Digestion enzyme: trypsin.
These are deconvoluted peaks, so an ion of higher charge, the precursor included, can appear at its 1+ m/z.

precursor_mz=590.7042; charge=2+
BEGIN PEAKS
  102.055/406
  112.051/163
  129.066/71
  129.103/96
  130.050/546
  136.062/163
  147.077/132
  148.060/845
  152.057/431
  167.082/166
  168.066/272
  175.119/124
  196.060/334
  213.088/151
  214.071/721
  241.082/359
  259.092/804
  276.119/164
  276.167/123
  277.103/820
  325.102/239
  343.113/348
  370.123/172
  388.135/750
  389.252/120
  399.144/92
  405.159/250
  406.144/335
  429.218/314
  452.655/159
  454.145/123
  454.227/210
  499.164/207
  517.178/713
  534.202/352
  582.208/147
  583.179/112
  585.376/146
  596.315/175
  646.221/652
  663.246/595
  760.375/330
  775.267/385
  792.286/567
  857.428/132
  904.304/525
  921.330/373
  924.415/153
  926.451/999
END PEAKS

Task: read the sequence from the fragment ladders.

At charge 2+, a precursor m/z of 590.7042 gives a neutral mass of 1179.394 Da.

y ions in order from the C-terminus, measured from water plus a proton (19.018):
y1 148.060: +129.042 = E
y2 277.103: +129.043 = E
y3 406.144: +129.041 = E
Delta (MH+ - last y): 774.26 = an unassigned stretch

From a start of one proton (1.007), the b ions read from the N-terminal end:
b2 259.092: +258.085 = possibly E + E
b3 388.135: +129.043 = E
b4 517.178: +129.043 = E
b5 646.221: +129.043 = E
b6 775.267: +129.046 = E
b7 904.304: +129.037 = E
MH+ less water exceeds the last b ion by 258.09, corresponding to possibly E + E

From these steps alone: <258.085>EEEEEEE.

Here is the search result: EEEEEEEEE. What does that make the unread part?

258.085 = EE (calculated 258.085)
Peptide mass: 1179.394 Da (calculated).

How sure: near certain, 99%
Assigned peaks: y1 (148.060), y2 (277.103), y3 (406.144), b2 (259.092), b3 (388.135), b4 (517.178), b5 (646.221), b6 (775.267), b7 (904.304), y1-H2O (130.050), b2-H2O (241.082), b3-H2O (370.123), b4-H2O (499.164), a1 (102.055)